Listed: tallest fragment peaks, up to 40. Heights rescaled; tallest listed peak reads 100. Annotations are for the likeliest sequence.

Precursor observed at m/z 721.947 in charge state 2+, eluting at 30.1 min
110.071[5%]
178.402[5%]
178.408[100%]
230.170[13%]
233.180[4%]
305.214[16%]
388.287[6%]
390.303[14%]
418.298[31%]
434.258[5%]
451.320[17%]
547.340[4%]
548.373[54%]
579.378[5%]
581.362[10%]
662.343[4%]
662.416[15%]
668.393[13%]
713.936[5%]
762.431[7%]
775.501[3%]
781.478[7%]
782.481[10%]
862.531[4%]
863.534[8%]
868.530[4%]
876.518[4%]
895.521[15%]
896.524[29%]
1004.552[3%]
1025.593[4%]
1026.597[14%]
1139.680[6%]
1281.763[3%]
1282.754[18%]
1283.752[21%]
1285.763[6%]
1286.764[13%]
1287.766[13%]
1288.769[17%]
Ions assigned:
mz,ion
305.21,intact tag
390.30,a1
418.30,b1
451.32,y1
548.37,y2
581.36,b2
662.42,y3
668.39,b3
775.50,y4
781.48,b4
862.53,y5
895.52,b5
1025.59,y6
Proposed sequence: (+304.21)-IYSINPK(+304.21) - 99%
Modified residues: a TMTpro tag on the N-terminus and a TMTpro tag on K7
Calculated mass: 1441.8790 Da
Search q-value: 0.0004
From protein: PH-interacting protein (PHIP, Q8WWQ0)
Measured neutral mass: 1441.879 Da

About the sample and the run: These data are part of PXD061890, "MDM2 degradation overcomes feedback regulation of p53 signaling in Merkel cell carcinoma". The specimen is from Homo sapiens. Proteins were subjected to digestion with trypsin. Acquisition: HCD on Orbitrap Fusion Lumos.